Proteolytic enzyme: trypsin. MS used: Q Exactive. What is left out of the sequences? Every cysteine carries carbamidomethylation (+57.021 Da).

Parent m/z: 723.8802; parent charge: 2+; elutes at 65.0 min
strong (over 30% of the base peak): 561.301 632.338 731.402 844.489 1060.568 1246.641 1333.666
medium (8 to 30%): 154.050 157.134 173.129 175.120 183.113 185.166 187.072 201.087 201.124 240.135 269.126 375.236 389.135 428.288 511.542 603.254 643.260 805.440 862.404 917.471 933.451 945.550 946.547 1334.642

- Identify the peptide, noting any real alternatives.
  ISGEDTLVAGEISR, 90%

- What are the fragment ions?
  175.120 [y1+ +R]; 375.236 [y3+ +IS]; 561.301 [y5+ +GE]; 632.338 [y6+ +A]; 731.402 [y7+ +V]; 844.489 [y8+ +L]; 945.550 [y9+ +T]; 1060.568 [y10+ +D]; 1246.641 [y12+ +GE]; 1333.666 [y13+ +S]; 201.124 [b2+ +IS]; 183.113 [b2-H2O+]; 240.135 [b3-H2O+]; 173.129 [a2+]; 187.072 [int GE]; 389.135 [int SGED]